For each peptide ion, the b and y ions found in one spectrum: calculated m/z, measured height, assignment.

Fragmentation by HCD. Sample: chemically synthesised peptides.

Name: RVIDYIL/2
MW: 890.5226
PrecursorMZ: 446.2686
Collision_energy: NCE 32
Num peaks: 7
132.102 29 y1
245.186 3 y2
256.177 1 b2
369.261 2 b3
484.288 100 b4
647.351 96 b5
760.435 19 b6

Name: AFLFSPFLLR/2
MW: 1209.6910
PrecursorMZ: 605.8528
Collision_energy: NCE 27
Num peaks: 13
175.119 4 y1
219.113 66 b2
288.203 2 y2
323.208 6 y5++
332.197 31 b3
366.724 4 y6++
401.287 2 y3
479.265 2 b4
566.297 2 b5
645.408 51 y5
732.440 75 y6
879.509 100 y7
992.593 49 y8

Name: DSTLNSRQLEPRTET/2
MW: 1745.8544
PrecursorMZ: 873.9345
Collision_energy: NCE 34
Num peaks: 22
203.066 3 b2
304.114 6 b3
417.198 2 b4
506.257 2 y4
565.302 1 y9++
603.310 100 y5
608.818 3 y10++
618.273 2 b6
665.839 2 y11++
699.360 10 b12++
722.381 2 y12++
732.352 8 y6
749.884 3 b13++
772.905 2 y13++
774.374 6 b7
814.405 18 b14++
816.421 76 y14++
845.436 6 y7
902.433 3 b8
973.495 7 y8
1015.517 5 b9
1144.559 43 b10

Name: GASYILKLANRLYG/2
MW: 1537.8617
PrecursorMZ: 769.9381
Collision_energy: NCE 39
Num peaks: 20
129.066 15 b2
216.098 57 b3
239.103 4 y2
379.161 27 b4
467.777 5 y8++
492.245 12 b5
508.288 7 y4
524.319 3 y9++
594.348 3 b11++
622.331 17 y5
662.393 3 y11++
693.368 55 y6
806.452 86 y7
846.508 4 b8
934.547 88 y8
1031.588 4 b10
1047.631 100 y9
1160.715 32 y10
1323.778 5 y11
1410.810 3 y12

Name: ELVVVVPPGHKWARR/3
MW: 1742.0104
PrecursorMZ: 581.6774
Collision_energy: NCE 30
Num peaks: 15
175.119 8 y1
243.134 36 b2
342.202 16 b3
427.249 2 y6++
441.271 6 b4
455.760 2 y7++
504.286 5 y8++
540.339 3 b5
552.812 95 y9++
602.346 65 y10++
651.881 100 y11++
701.415 96 y12++
750.949 44 y13++
1007.565 3 y8
1104.617 3 y9

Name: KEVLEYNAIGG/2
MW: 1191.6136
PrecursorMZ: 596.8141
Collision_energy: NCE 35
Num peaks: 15
133.061 42 y2
246.145 16 y3
258.145 10 b2
300.174 2 b5++
317.182 1 y4
357.213 16 b3
381.705 1 b6++
438.727 10 b7++
470.297 21 b4
474.245 23 b8++
599.340 49 b5
762.403 43 b6
876.446 58 b7
947.483 100 b8
1060.567 5 b9

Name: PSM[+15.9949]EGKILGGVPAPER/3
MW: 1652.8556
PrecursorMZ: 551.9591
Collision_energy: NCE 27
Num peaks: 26
175.119 4 y1
185.092 3 b2
285.156 44 y5++
332.127 2 b3
380.189 3 b7++
401.214 11 y3
436.731 6 b8++
461.170 4 b4
465.242 3 b9++
472.251 4 y4
493.752 4 b10++
518.192 1 b5
543.287 26 b11++
569.304 100 y5
597.354 2 y12++
646.286 5 b6
661.875 1 y13++
725.394 4 y7
735.393 5 y14++
759.371 4 b7
778.909 9 y15++
782.416 13 y8
872.455 1 b8
895.500 4 y9
986.498 3 b10
1085.566 9 b11

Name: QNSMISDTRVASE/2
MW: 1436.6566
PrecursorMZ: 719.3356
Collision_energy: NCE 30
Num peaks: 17
148.060 5 y1
235.092 15 y2
243.109 22 b2
306.130 2 y3
330.141 15 b3
461.181 7 b4
561.299 5 y5
574.265 2 b5
602.293 1 b11++
645.809 4 b12++
662.347 55 y6
777.374 16 y7
864.406 100 y8
977.490 51 y9
1108.530 20 y10
1195.562 36 y11
1309.605 6 y12

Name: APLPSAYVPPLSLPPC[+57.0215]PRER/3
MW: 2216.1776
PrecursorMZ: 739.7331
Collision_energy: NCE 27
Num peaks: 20
169.097 21 b2
175.119 2 y1
282.181 15 b3
359.177 1 y5++
379.234 2 b4
456.229 3 y7++
466.266 2 b5
537.303 3 b6
661.356 3 y11++
709.882 52 y12++
759.417 13 y13++
799.435 4 b8
840.948 16 y14++
876.467 12 y15++
896.488 3 b9
911.452 3 y7
919.983 17 y16++
968.509 100 y17++
1025.051 10 y18++
1073.578 1 y19++

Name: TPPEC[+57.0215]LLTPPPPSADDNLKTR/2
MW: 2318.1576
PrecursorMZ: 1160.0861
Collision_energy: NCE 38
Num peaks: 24
175.119 8 y1
199.108 12 b2
276.167 5 y2
296.160 7 b3
404.262 5 y3
425.203 5 b4
517.346 5 y4
558.786 4 y10++
607.312 18 y11++
631.389 53 y5
655.839 8 y12++
698.318 8 b6
704.365 4 y13++
746.416 33 y6
811.402 8 b7
861.442 4 y7
912.450 4 b8
1019.512 4 y9
1116.564 10 y10
1213.617 23 y11
1310.670 26 y12
1407.723 100 y13
1508.770 14 y14
1621.854 6 y15

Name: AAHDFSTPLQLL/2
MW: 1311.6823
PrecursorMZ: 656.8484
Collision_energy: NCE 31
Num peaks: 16
132.102 18 y1
245.186 78 y2
280.140 15 b3
373.245 13 y3
395.167 21 b4
414.188 59 b8++
470.730 25 b9++
534.759 22 b10++
542.236 36 b5
583.381 19 y5
591.301 20 b11++
629.268 20 b6
730.315 100 b7
827.368 5 b8
940.452 66 b9
1068.511 81 b10

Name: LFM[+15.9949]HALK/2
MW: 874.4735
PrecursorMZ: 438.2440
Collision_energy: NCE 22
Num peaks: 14
147.113 32 y1
260.197 13 y2
261.160 31 b2
308.168 7 y5++
331.234 11 y3
365.191 1 b6++
381.702 62 y6++
408.195 8 b3
468.293 25 y4
545.254 5 b4
615.328 100 y5
616.291 26 b5
729.375 38 b6
762.397 64 y6

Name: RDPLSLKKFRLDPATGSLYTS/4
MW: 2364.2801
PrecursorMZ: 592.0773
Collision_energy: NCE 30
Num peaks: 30
106.050 23 y1
207.098 85 y2
272.135 16 b2
370.161 4 y3
469.793 3 b8++
482.272 2 b4
490.624 74 b12+++
522.975 2 b13+++
546.654 8 b14+++
569.304 4 b5
580.337 10 b15+++
599.344 22 b16+++
599.668 20 y16+++
628.355 100 b17+++
628.679 99 y17+++
666.049 70 b18+++
666.374 75 y18+++
682.388 7 b6
720.404 36 b19+++
735.433 24 b12++
754.086 7 b20+++
810.483 3 b7
819.478 4 b14++
870.002 1 b15++
898.513 4 b16++
942.029 20 b17++
942.515 21 y17++
998.571 30 b18++
999.057 33 y18++
1080.102 1 b19++